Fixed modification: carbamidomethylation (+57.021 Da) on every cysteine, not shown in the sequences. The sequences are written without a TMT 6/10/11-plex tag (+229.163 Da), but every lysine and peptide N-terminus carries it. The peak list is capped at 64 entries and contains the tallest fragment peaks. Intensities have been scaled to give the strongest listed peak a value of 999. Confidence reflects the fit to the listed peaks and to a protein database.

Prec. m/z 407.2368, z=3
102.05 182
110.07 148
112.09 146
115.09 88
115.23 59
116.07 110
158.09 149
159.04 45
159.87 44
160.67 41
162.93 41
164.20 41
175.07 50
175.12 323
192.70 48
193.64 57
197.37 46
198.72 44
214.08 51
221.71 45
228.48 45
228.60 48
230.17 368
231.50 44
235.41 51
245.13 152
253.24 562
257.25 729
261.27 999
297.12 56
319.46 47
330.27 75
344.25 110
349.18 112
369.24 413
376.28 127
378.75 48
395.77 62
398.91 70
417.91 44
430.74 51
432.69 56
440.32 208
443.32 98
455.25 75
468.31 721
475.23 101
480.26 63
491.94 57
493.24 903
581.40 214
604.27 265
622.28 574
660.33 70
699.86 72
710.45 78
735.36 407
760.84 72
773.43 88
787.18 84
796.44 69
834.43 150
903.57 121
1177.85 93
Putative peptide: RVIESGSSR
How sure: 0.99
Formula: C47[13C]4H91N16[15N]O17; Intensity explained: 46%; Bonds covered: 6 of 8; Source protein: Uncharacterized protein (MGAL_10B054671, A0A8B6E647); Species: Mytilus galloprovincialis
Interpreted peaks: y(1) at 175.12 | y(3) at 349.18 | y(5) at 493.24 | y(6) at 622.28 | y(7) at 735.36 | y(8) at 834.43 | b(1) 2+ at 193.64 | y(1)-NH3 at 158.09 | y(2)-NH3 at 245.13 | y(5)-H2O at 475.23 | y(6)-H2O at 604.27 | b(2)-NH3 at 468.31 | b(3)-NH3 at 581.40 | b(4)-NH3 at 710.45 | imm(E) at 102.05 | imm(R-NH3) at 112.09 | intact tag at 230.17

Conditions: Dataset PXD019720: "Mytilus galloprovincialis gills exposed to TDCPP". The sample was obtained from Mytilus galloprovincialis. The sample: run type: fraction series; material: gills; mixed conditions: control, solvent control (acetone) and TDCPP 10 µg/L at 7 and 28 days; extract: high pH reversed-phase peptide fraction; fraction: fraction 4. Proteolytic enzyme: trypsin. MS/MS acquired on LTQ Orbitrap Elite.